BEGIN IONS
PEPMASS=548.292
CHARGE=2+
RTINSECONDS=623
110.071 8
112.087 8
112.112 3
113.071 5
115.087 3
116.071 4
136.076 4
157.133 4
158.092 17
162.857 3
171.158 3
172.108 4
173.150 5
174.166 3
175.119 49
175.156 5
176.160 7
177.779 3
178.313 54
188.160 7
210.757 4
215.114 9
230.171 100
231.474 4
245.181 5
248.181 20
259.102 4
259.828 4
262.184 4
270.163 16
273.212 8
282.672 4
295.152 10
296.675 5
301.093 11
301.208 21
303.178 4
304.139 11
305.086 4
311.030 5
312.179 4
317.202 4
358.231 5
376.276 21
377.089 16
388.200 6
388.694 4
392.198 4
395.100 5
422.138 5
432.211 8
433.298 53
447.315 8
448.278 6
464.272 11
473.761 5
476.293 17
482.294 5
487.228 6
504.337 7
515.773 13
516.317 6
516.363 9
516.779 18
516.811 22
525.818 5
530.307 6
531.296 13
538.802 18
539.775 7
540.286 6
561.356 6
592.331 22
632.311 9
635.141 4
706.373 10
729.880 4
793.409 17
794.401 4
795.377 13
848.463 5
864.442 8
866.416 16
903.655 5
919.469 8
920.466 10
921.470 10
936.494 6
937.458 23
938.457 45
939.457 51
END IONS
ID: [TMT6plex]-AYQNSAGR
Certainty: near certain, 99%
Molecular formula: C43[13C]4H75N14[15N]O15
Calculated monoisotopic mass: 1094.5672 Da
Explained intensity: 32%
Bonds covered: 7 of 7
Termini: one end was not made by the enzyme
Order taken from the database: none
Ions assigned: [(112.087, "imm. R-NH3"), (136.076, "imm. Y"), (158.092, "y1-NH3"), (175.119, "y1"), (215.114, "y2-NH3"), (230.171, "whole tag"), (273.212, "a1"), (301.208, "b1"), (303.178, "y3"), (464.272, "b2"), (487.228, "y5-NH3"), (539.775, "prec-NH3 2+"), (592.331, "b3"), (632.311, "y6"), (706.373, "b4"), (793.409, "b5"), (795.377, "y7"), (864.442, "b6"), (921.470, "b7")]

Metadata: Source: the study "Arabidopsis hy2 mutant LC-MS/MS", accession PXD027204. Taxon: Arabidopsis thaliana. The sample: strain: Col-4; material: seedlings; genotype: wild type; medium: half-strength Murashige and Skoog, 1% sucrose, agar; fraction: 5. Digested with trypsin. Spectra from Orbitrap Fusion Lumos, fragmentation method HCD.